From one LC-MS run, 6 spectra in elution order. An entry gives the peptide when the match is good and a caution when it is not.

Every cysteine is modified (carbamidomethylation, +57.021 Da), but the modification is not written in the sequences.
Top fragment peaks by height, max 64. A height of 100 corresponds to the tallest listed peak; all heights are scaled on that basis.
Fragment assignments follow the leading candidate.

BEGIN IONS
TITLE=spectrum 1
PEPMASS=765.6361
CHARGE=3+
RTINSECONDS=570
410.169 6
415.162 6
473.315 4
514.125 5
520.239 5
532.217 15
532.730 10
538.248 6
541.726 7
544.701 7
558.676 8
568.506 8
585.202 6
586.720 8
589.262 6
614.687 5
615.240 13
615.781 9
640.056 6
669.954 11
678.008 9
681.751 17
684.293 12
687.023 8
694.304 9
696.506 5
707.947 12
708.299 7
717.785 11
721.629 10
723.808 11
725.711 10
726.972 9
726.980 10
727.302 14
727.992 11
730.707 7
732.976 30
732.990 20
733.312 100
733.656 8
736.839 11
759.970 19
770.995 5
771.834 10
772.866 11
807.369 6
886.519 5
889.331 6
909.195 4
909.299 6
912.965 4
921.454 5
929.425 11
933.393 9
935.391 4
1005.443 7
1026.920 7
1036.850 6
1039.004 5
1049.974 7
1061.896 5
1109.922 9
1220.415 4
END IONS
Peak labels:
  933.393 y9+
  694.304 y14++
  1220.415 b10+
  681.751 b12++ +AA
  807.369 y16-NH3++
  732.976 precursor-H3PO4+++
  759.970 precursor-NH3+++
Leading candidate: S(+79.97)SS(+79.97)KDSRPSQAAGDNQGDEAK (0.15); or S(+79.97)S(+79.97)SKDSRPSQAAGDNQGDEAK (0.15); or S(+79.97)SSKDS(+79.97)RPSQAAGDNQGDEAK (0.10); or SS(+79.97)S(+79.97)KDSRPSQAAGDNQGDEAK (0.05)
The peaks do not settle the modification site.

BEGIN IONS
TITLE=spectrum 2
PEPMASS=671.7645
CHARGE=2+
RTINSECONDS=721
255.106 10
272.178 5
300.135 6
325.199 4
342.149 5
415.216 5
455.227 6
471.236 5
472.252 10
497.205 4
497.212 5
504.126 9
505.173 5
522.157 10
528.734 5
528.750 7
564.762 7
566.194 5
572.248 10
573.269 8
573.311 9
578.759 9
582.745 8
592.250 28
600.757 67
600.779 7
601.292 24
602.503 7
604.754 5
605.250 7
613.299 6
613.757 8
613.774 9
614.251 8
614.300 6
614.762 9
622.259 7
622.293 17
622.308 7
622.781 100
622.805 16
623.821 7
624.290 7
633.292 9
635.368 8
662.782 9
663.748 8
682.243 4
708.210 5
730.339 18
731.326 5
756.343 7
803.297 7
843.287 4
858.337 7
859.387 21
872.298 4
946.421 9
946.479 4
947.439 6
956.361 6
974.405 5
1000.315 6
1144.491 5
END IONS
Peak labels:
  472.252 y4+
  601.292 y5+ +E
  730.339 y6+ +E
  859.387 y7+ +E
  946.421 y8+ +S
  1000.315 b8+
  325.199 y3-H2O+
  455.227 y4-NH3+
  528.734 y9-H2O++
  572.248 y10-H3PO4++
  622.781 precursor-H3PO4++
Leading candidate: TS(+79.97)QSEEEEAPR (0.50); or TSQS(+79.97)EEEEAPR (0.40); or T(+79.97)SQSEEEEAPR (0.10)
The peaks do not settle the modification site.
Source protein: [F-actin]-monooxygenase MICAL3 (MICAL3, Q7RTP6); Organism: Homo sapiens

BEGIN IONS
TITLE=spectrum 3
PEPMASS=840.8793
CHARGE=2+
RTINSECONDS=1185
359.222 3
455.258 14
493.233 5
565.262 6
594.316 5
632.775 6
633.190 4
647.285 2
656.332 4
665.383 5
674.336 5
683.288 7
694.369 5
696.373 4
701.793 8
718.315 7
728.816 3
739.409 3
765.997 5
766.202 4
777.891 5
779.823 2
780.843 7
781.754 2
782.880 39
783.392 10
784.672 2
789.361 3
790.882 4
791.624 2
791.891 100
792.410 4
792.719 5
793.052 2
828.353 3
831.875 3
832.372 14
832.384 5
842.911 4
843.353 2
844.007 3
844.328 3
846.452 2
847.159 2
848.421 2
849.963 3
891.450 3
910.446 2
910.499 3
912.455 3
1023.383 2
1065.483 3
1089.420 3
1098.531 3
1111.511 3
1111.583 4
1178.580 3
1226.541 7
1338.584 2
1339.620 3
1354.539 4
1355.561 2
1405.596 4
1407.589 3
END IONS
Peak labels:
  1089.420 y9+
  1354.539 y11+ +QH
  455.258 b4+
  1405.596 b12+
  674.336 y6-H3PO4+
  789.361 y7-H3PO4+
  718.315 y12-H2O++
  891.450 b8-H2O+
  1065.483 b10-H3PO4+
  1178.580 b11-H3PO4+
  791.891 precursor-H3PO4++
  831.875 precursor-H2O++
  832.372 precursor-NH3++
Leading candidate: NIVQHTTDS(+79.97)SLEEK (0.45); or NIVQHTTDSS(+79.97)LEEK (0.35); or NIVQHT(+79.97)TDSSLEEK (0.10); or NIVQHTT(+79.97)DSSLEEK (0.05)
The peaks do not settle the modification site.
Source protein: ESF1 homolog (ESF1, Q9H501); Organism: Homo sapiens

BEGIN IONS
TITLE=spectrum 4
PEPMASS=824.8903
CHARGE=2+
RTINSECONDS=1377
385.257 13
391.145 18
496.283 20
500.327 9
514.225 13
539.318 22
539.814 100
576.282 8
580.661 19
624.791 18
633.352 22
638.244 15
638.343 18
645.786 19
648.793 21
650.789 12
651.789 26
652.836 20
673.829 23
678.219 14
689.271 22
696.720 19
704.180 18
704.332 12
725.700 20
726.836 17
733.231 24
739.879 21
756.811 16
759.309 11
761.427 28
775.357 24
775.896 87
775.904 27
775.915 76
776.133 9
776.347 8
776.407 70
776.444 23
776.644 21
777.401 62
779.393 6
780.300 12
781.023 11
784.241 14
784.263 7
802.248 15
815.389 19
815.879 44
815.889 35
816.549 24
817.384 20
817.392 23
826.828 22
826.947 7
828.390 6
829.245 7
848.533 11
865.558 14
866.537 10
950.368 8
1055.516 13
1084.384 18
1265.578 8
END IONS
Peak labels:
  385.257 y3+ +PLR
  539.318 y9++
  633.352 y11++ +ST
  784.241 b7+
  775.896 precursor-H3PO4++
  815.879 precursor-H2O++
Leading candidate: TS(+79.97)DSTPDPQRVPLR (0.50); or T(+79.97)SDSTPDPQRVPLR (0.35); or TSDST(+79.97)PDPQRVPLR (0.05)
The peaks do not settle the modification site.
Source protein: Nuclear pore complex protein Nup98-Nup96 (NUP98, P52948); Organism: Homo sapiens

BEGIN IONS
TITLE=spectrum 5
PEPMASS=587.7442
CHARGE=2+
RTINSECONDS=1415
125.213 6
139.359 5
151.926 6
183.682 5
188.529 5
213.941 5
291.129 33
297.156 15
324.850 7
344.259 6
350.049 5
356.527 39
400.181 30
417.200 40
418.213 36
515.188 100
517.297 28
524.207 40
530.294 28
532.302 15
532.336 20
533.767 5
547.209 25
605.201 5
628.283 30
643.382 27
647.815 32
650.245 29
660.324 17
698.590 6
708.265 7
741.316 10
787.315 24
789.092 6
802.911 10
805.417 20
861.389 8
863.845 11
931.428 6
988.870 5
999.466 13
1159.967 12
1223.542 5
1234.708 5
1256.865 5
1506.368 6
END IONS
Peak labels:
  515.188 y5+
  547.209 b5+
  861.389 b9+
  530.294 y6-H3PO4+
  643.382 y7-H3PO4+
Leading candidate: SDACLLGSGS(+79.97)K (0.75); or SDACLLGS(+79.97)GSK (0.10)
The peaks do not settle the modification site.
Source protein: TBC1 domain family member 12 (TBC1D12, O60347); Organism: Homo sapiens

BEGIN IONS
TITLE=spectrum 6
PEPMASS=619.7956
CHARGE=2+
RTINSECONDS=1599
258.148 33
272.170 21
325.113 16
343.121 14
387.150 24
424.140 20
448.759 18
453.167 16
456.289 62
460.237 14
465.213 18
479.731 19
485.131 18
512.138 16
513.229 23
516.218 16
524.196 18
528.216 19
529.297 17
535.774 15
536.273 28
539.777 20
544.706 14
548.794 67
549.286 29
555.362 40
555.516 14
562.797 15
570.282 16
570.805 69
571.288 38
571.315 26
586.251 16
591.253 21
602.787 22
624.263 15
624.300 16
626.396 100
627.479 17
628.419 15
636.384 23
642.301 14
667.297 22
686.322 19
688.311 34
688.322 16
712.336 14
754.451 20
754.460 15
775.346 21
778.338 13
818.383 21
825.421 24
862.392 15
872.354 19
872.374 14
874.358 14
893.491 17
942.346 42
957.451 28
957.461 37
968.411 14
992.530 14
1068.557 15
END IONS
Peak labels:
  272.170 y2+ +PR
  456.289 y4+ +AL
  555.362 y5+ +V
  626.396 y6+ +A
  754.460 y7+ +Q
  485.131 b4+
  387.150 b4-H3PO4+
  586.251 b6-H3PO4+
  570.805 precursor-H3PO4++
  512.138 internal S(+79.97)SEQ
Leading candidate: TS(+79.97)SEQAVALPR (0.45); or TSS(+79.97)EQAVALPR (0.40); or T(+79.97)SSEQAVALPR (0.10)
The peaks do not settle the modification site.
Source protein: Nuclear factor of activated T-cells, cytoplasmic 4 (NFATC4, Q14934); Organism: Homo sapiens

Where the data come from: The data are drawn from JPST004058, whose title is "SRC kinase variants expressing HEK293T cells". The specimen is from Homo sapiens. The digestion used trypsin.